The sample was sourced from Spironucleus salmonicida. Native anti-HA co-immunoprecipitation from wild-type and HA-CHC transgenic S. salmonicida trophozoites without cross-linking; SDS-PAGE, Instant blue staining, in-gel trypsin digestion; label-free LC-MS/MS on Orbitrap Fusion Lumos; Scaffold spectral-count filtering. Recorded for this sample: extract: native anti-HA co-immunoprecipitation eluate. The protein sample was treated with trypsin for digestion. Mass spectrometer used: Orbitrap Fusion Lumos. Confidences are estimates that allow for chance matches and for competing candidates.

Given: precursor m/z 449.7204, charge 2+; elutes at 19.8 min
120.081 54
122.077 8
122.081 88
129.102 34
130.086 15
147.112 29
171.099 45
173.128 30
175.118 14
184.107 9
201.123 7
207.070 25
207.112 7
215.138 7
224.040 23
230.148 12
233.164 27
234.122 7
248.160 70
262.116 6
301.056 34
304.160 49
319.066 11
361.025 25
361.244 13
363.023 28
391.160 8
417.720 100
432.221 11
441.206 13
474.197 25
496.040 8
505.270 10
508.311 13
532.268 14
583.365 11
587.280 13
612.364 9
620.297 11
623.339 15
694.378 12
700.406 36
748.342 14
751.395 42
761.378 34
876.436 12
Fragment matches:
120.081 Imm-F
129.102 y1-H2O
130.086 y1-NH3
147.112 y1
230.148 y2-H2O
248.160 y2
361.244 y3
391.160 int(GADF)
417.720 parent-CH4SO^2+
441.206 parent-NH3^2+
474.197 b5-CH4SO
508.311 y4
587.280 b6-CH4SO
623.339 y5
694.378 y6
751.395 y7
Proposed sequence: M(+15.99)GADFITK
Match probability: 99%
Modifications: oxidation on M1
Elemental formula: C39H63N9O13S
Explained intensity: 43%
Backbone bonds with an ion: 7 of 7
Neutral mass: 897.426 Da
Order not fixed by the main ion series: none